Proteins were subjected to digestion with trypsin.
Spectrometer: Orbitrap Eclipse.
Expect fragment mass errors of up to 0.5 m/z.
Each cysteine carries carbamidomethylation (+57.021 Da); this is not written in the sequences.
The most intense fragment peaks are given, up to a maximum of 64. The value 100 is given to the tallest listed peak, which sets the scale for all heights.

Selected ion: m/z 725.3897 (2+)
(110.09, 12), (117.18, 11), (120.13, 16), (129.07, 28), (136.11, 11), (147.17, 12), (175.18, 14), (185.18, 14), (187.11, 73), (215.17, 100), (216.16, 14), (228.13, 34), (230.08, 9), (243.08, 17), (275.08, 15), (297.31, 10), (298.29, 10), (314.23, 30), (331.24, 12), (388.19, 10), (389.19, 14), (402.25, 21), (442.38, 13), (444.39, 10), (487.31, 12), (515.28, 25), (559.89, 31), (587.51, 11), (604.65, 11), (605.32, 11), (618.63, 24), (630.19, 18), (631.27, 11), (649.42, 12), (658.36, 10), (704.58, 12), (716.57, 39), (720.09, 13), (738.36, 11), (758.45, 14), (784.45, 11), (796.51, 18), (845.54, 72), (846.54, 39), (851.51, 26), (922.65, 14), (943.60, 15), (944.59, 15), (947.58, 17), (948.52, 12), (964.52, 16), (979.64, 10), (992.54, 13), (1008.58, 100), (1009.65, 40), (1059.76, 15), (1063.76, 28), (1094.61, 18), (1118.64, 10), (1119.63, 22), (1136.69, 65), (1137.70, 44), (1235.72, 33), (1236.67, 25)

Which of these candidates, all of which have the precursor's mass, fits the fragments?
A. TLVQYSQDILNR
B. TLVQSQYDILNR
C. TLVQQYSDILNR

Select A (TLVQYSQDILNR). b and y ions matched in the spectrum: 14 for A, 11 for B and 11 for C.

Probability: 99%
Peak assignments: b2 215.17; y8 1008.58; a2 187.11; y7 845.54; y9 1136.69; y9 M+1 1137.70; y8 M+1 1009.65; precursor-H2O 2+ 716.57; y7 M+1 846.54; y10 1235.72; b3 314.23; y10 M+1 1236.67; y4 515.28; y10 2+ 618.63; y9-NH3 1119.63; y3 402.25; y5 630.19; y1 175.18; y6 758.45; b4 442.38; Imm-Y 136.11; b5 605.32; y9-H2O 1118.64